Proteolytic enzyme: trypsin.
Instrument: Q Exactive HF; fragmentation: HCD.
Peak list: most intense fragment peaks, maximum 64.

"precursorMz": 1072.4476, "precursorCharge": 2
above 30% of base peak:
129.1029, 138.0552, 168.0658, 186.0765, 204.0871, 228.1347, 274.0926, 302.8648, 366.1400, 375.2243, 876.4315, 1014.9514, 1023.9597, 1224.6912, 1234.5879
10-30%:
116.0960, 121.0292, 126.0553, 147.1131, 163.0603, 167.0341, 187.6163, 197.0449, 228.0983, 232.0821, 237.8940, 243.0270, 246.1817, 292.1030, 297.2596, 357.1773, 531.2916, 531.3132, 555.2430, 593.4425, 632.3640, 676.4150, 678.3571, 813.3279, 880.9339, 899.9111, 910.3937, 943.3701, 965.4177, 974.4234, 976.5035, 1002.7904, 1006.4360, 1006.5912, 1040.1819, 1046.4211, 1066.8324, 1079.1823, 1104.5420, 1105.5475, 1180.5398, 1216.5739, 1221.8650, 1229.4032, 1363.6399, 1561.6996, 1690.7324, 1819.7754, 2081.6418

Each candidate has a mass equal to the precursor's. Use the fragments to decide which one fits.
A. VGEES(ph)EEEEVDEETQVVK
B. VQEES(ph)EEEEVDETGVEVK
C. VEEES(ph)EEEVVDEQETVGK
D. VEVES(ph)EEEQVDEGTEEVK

Option B. Totals of matched b and y ions: 2 for A, 9 for B, 1 for C and 3 for D.

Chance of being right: 0.99
Ion assignments:
147.1131,y(1)
246.1817,y(2)
375.2243,y(3)
531.3132,y(5)
632.3640,y(6)
876.4315,y(8)
1104.5420,y(10)
228.1347,b(2)
357.1773,b(3)
129.1029,y(1)-H2O
555.2430,b(5)-H3PO4
813.3279,b(7)-H3PO4